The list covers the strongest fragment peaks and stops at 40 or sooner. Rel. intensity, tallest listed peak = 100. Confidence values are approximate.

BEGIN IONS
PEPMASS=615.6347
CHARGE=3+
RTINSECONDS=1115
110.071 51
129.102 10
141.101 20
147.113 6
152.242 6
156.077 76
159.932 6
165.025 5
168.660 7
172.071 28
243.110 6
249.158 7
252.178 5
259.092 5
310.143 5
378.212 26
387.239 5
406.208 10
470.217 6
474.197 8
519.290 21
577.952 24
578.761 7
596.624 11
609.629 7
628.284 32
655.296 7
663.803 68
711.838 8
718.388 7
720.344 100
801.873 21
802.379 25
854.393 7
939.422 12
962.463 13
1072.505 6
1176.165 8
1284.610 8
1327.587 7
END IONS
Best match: [Carbamyl]-AKYLATSQPRPDSSGSH
Conf.: 0.99
Precursor mass error: +0.5 ppm; Bond coverage: 8 of 16; Protein: Protein tweety homolog 3 (TTYH3, Q9C0H2); Species: Homo sapiens; Measured neutral mass: 1843.882 Da
Assignments: 156.077: y1+, 243.110: y2+, 474.197: y5+, 939.422: y9+, 470.217: y9++, 628.284: y12++, 663.803: y13++, 720.344: y14++, 801.873: y15++, 406.208: b3+, 519.290: b4+, 655.296: y13-NH3++, 711.838: y14-NH3++, 378.212: a3+, 609.629: precursor-H2O+++, 110.071: Imm-H, 802.379: y15++ isotope

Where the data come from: The sample was prepared from Homo sapiens. Sample details: extract: diGly (K-epsilon-GG) ubiquitin remnant enrichment; method: triplex SILAC (light/medium/heavy), basic reversed-phase fractionation, Q Exactive; silac mix: light lenalidomide 1 uM, medium lenalidomide 0.1 uM, heavy DMSO; fraction: 3. Fragmentation technique: HCD.